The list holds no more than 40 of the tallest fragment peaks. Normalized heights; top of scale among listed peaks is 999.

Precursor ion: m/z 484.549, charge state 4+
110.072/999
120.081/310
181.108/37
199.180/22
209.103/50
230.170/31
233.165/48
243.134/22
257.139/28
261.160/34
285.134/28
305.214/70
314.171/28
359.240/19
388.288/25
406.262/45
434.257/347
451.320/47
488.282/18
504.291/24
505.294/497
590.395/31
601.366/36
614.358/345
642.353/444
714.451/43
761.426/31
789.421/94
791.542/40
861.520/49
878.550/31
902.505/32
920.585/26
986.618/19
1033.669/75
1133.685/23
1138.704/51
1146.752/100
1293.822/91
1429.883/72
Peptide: [TMTpro]-EAHFLLEALRK[TMTpro]
Chance of being right: 99%
PTMs: a TMTpro tag on the N-terminus and a TMTpro tag on K11
Formula: C77[13C]14H149N19[15N]4O22
Calculated monoisotopic mass: 1934.1599 Da
Share of listed intensity explained: 89%
Cleavages seen: 8 of 10
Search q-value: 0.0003
Protein match: Cytochrome P450 2E1 (CYP2E1, P05181)
Location: 150-160
Observed mass: 1934.167 Da
Residues the ladder does not order: A8-R10
Labelled peaks:
110.072/999 imm. H
120.081/310 imm. F
181.108/37 int AH-CO
199.180/22 unassigned
209.103/50 int AH
230.170/31 unassigned
233.165/48 int FL-CO
243.134/22 int LE
257.139/28 int HF-CO
261.160/34 int FL
285.134/28 int HF
305.214/70 tag ion
314.171/28 int LEA
359.240/19 unassigned
388.288/25 unassigned
406.262/45 a1
434.257/347 b1
451.320/47 y1
488.282/18 unassigned
504.291/24 unassigned
505.294/497 b2
590.395/31 y2-NH3
601.366/36 unassigned
614.358/345 a3
642.353/444 b3
714.451/43 unassigned
761.426/31 a4
789.421/94 b4
791.542/40 y4
861.520/49 unassigned
878.550/31 unassigned
902.505/32 b5
920.585/26 y5
986.618/19 unassigned
1033.669/75 y6
1133.685/23 unassigned
1138.704/51 unassigned
1146.752/100 y7
1293.822/91 y8
1429.883/72 unassigned

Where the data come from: The sample is from Homo sapiens. Sample conditions: strain: HepaRG. Protease used: trypsin.